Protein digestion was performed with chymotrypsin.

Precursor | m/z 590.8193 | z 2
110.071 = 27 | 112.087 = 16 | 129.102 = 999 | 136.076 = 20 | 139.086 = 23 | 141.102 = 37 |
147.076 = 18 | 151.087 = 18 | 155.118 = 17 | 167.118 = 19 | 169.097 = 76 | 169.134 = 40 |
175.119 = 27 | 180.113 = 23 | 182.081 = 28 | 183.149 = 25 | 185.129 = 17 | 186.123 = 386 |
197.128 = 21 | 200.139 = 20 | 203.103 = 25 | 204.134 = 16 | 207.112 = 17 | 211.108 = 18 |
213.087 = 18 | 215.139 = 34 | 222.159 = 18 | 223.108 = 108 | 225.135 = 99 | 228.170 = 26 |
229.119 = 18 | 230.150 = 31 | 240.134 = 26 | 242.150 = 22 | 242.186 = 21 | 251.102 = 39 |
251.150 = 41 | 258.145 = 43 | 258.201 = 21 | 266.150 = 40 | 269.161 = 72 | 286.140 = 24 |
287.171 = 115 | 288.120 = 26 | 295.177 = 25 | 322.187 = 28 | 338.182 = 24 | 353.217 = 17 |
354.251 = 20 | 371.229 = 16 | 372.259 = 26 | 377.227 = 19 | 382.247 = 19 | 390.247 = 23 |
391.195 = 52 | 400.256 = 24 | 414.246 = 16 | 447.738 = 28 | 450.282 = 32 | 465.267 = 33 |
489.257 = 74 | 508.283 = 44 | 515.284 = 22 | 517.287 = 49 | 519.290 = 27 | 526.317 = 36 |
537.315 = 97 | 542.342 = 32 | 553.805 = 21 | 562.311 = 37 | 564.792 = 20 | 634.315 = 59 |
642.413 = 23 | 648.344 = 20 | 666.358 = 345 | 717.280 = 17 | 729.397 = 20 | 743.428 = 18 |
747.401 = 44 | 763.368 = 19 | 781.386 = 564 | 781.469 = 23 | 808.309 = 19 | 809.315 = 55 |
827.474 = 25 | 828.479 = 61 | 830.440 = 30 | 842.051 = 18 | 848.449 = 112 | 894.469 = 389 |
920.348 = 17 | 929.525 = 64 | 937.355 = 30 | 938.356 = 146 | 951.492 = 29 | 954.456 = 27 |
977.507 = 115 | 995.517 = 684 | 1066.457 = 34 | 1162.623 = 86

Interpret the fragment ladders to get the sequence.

Precursor record: m/z 590.8193 | charge 2+ | neutral mass 1179.624 Da.

With water plus a proton (19.018) as the starting point, the y ladder from the C-terminus reads:
y2 322.187: +303.169 = maybe F + R; order not shown
y3 450.282: +128.095 = K
y4 537.315: +87.033 = S
y5 666.358: +129.043 = E
y6 781.386: +115.028 = D
y7 894.469: +113.083 = L/I
y8 995.517: +101.048 = T
MH+ exceeds the last y ion by 185.11, corresponding to maybe G + K; order not shown

The b series goes from the N-terminus, and its starting value is a proton (1.007):
b2 186.123: +185.116 = maybe G + K; order not shown
b3 287.171: +101.048 = T
b4 400.256: +113.085 = L/I
b5 515.284: +115.028 = D

So far the sequence reads {185.116}TLDESK{303.169}, with masses in place of the unread parts. Mass does not tell L from I, so L stands for either.

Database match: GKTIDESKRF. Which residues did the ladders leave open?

185.116 = GK (calculated 185.116)
303.169 = RF (calculated 303.170)
Whole peptide: calculated 1179.625 Da, measured 1179.624.

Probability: 0.99
Identified fragments:
ion	m/z
y_8	995.517
y_6	781.386
y_7	894.469
b_2	186.123
y_5	666.358
b_3	287.171
y_8-H2O	977.507
y_4	537.315
b_2-NH3	169.097
y_8-H2O++	489.257
b_3-H2O	269.161
y_6++	391.195
b_9++	508.283
b_5++	258.145
y_9++	562.311
int TI	215.139
y_3	450.282
int KT	230.150
y_2	322.187
y_7++	447.738
a_4	372.259
b_4	400.256
b_5	515.284
int TI-H2O	197.128
y_5-H2O	648.344
y_6-H2O	763.368
b_4-H2O	382.247
int ID	229.119
imm R-NH3	112.087